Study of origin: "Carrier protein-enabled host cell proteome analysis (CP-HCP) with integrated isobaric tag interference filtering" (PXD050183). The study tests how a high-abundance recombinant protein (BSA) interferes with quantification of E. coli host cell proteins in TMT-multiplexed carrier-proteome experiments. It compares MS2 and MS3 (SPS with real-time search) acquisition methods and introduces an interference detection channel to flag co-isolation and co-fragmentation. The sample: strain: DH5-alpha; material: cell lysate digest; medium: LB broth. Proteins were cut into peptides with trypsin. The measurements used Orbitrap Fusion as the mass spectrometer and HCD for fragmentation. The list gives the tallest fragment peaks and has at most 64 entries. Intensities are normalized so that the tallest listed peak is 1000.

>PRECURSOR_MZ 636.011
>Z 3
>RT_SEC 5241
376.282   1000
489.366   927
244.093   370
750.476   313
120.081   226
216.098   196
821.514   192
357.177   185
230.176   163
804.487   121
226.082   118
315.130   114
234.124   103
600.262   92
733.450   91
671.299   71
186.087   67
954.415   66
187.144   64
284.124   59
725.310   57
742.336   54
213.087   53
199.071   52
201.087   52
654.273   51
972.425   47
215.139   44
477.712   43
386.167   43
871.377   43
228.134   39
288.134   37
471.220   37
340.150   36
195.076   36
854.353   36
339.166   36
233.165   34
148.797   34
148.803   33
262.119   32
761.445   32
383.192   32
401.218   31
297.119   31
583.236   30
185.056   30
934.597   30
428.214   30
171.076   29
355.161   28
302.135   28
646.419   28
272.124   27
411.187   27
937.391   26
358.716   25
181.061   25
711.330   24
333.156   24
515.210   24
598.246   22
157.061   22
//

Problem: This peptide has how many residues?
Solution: 15 residues in total.

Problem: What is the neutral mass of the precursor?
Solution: In daltons, 1905.011, from (m/z − 1.00728) × 3.

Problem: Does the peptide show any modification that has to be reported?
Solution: Yes, the following: a TMT 6/10/11-plex tag on K15.

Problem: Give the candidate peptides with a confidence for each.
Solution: NELNEAAETLANFLK[+229.1629] (0.99)

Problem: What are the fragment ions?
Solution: 120.08 immonium F, 186.09 internal-AN, 187.14 internal-TL-CO, 201.09 internal-EA, 215.14 internal-TL, 216.10 a2, 226.08 b2-H2O, 228.13 internal-LN, 234.12 internal-NF-CO, 244.09 b2, 262.12 internal-NF, 272.12 internal-EAA, 284.12 internal-AET-H2O, 297.12 internal-NEA-H2O, 302.14 internal-AET, 315.13 internal-NEA, 333.16 internal-ANF, 339.17 b3-H2O, 340.15 b3-NH3, 357.18 b3, 386.17 internal-NEAA, 428.21 internal-LNEA, 471.22 b4, 583.24 b5-NH3, 600.26 b5, 654.27 b6-NH3, 671.30 b6, 725.31 b7-NH3, 733.45 y4-NH3, 742.34 b7, 750.48 y4, 804.49 y5-NH3, 821.51 y5, 854.35 b8-NH3, 871.38 b8, 934.60 y6, 954.42 b9-H2O, 972.43 b9

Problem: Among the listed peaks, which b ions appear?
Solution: b2, b3, b4, b5, b6, b7, b8 and b9.

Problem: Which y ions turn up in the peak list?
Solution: y4, y5 and y6.

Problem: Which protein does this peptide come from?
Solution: Phosphoheptose isomerase (gmhA, P63225), residues 8 to 22.